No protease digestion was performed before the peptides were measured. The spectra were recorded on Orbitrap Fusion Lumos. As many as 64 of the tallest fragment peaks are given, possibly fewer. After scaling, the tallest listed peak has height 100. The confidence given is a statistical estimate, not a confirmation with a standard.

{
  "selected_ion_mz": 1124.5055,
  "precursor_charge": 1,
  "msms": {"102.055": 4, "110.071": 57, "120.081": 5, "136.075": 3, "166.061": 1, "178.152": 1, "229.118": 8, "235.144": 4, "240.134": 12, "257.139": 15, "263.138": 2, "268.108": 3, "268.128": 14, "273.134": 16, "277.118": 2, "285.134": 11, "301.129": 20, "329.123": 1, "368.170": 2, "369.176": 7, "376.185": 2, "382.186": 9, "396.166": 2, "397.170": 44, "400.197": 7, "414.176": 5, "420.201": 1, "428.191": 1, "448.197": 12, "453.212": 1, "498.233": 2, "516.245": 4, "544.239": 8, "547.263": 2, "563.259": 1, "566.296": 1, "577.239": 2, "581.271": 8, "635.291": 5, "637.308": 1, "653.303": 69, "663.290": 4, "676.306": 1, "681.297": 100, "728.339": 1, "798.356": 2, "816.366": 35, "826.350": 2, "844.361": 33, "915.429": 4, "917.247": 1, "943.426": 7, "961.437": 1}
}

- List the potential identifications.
  [-17.0265]-QGVEFHYVY
ID confidence: very high, 99%
Close rivals: none

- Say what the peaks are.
  102.055 -> imm(E), 110.071 -> imm(H), 120.081 -> imm(F), 136.075 -> imm(Y), 229.118 -> internal-VE, 240.134 -> a3, 257.139 -> internal-FH-CO, 263.138 -> y2-H2O, 268.128 -> b3, 273.134 -> internal-HY-CO, 277.118 -> internal-EF, 285.134 -> internal-FH, 301.129 -> internal-HY, 369.176 -> a4, 376.185 -> internal-VEF, 396.166 -> internal-EFH-H2O, 397.170 -> b4, 400.197 -> internal-HYV, 414.176 -> internal-EFH, 448.197 -> internal-FHY, 516.245 -> a5, 544.239 -> b5, 547.263 -> internal-FHYV, 563.259 -> y4-H2O, 577.239 -> internal-EFHY, 581.271 -> y4, 653.303 -> a6, 663.290 -> b6-H2O, 681.297 -> b6, 728.339 -> y5, 816.366 -> a7, 826.350 -> b7-H2O, 844.361 -> b7, 915.429 -> a8, 943.426 -> b8

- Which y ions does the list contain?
  y4 and y5.

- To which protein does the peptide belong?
  Delta(14)-sterol reductase LBR (LBR, Q14739, Homo sapiens), residues 315 to 323.